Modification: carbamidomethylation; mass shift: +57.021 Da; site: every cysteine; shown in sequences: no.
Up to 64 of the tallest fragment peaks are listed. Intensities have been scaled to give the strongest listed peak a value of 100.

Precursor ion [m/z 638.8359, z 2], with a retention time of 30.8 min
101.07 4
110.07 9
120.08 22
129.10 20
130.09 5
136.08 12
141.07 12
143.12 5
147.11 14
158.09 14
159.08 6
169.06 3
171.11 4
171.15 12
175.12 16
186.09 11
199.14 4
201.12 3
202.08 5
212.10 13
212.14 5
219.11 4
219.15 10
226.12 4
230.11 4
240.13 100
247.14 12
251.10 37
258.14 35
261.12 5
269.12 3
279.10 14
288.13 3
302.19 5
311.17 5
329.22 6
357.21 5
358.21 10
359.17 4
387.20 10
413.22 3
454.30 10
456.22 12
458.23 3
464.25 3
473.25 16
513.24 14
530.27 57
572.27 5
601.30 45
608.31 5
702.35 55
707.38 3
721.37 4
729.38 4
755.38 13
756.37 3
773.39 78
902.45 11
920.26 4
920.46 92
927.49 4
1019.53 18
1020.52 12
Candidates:
1) GTVVFATAGPNSR (very high, 99%)
Mass error: +0.1 ppm
Bond coverage: 9 of 12
Neutral mass: 1275.657 Da
Order not shown by the fragments: G1-T2, P10-S12
Marked peaks: {"b3-H2O": 240.13, "y9": 920.46, "y8": 773.39, "y5": 530.27, "y7": 702.35, "y6": 601.30, "b3": 258.14, "imm(F)": 120.08, "y10": 1019.53, "y4": 473.25, "y1": 175.12, "y5-NH3": 513.24, "y1-NH3": 158.09, "y8-H2O": 755.38, "PN internal": 212.10, "y4-NH3": 456.22, "VV-CO internal": 171.15, "VF internal": 247.14, "b2-H2O": 141.07, "y9-H2O": 902.45, "y8++": 387.20, "VF-CO internal": 219.15, "a4": 329.22, "b2": 159.08, "b4": 357.21, "NS internal": 202.08, "y3-NH3": 359.17, "TAG internal": 230.11, "FA internal": 219.11, "AGP internal": 226.12, "VV internal": 199.14, "y8-NH3": 756.37, "GPN internal": 269.12, "TV internal": 201.12}

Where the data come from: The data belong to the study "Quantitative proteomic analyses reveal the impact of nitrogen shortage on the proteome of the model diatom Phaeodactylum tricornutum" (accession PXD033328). The material is from Phaeodactylum tricornutum. The study provides a reference proteome of the model diatom Phaeodactylum tricornutum under nitrogen shortage. Cells were grown for 7 days in triplicate flasks in nitrogen-rich (10N10P) or nitrate-free (00N10P) artificial seawater medium, and proteomes were compared by label-free quantitative proteomics. Experimental condition: strain: Pt1 CCMP2561; material: cells; time: 7 days. The proteins were cleaved with trypsin. MS instrument: Q Exactive HF | fragmentation: HCD.